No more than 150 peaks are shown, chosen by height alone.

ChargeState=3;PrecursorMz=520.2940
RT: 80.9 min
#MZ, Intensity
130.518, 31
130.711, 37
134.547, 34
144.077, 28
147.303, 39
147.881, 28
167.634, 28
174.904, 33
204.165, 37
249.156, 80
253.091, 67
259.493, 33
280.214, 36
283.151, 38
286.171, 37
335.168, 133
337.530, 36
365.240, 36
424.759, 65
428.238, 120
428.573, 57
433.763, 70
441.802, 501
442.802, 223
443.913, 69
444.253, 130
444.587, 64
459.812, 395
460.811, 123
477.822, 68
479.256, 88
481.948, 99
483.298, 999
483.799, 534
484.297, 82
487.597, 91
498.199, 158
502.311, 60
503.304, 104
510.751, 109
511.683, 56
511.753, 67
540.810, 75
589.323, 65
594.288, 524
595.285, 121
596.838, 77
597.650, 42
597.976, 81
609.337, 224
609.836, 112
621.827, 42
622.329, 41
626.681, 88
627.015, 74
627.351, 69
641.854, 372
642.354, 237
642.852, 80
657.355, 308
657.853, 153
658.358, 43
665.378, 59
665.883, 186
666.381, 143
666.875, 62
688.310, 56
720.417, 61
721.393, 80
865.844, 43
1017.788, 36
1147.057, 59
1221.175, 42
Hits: {"DIIHDPGRGAPLAKV": "99%"}
PTMs: none
Formula: C69H115N21O20
Monoisotopic mass: 1557.8627 Da
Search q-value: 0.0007
Measured neutral mass: 1557.860 Da
Order taken from the database: P6-L12
Assigned peaks: 483.30 (y10^2) | 540.81 (y11^2) | 609.34 (y12^2) | 665.88 (y13^2) | 444.25 (y13^3) | 481.95 (y14^3) | 479.26 (b4) | 594.29 (b5) | 621.83 (b12^2) | 657.36 (b13^2) | 721.39 (b14^2) | 444.59 (y13^3 13C) | 483.80 (y10^2 13C) | 484.30 (y10^2 13C2) | 609.84 (y12^2 13C) | 622.33 (b12^2 13C) | 657.85 (b13^2 13C) | 658.36 (b13^2 13C2) | 666.38 (y13^2 13C)

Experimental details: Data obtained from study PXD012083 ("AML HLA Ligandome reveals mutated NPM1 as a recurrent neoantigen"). Sample from Homo sapiens. Sample details: material: peripheral blood mononuclear cells; clinical group: acute myeloid leukemia; extract: HLA-bound peptides (immunoprecipitation). The experiment did not involve protease digestion of the sample. Fragmentation = CID.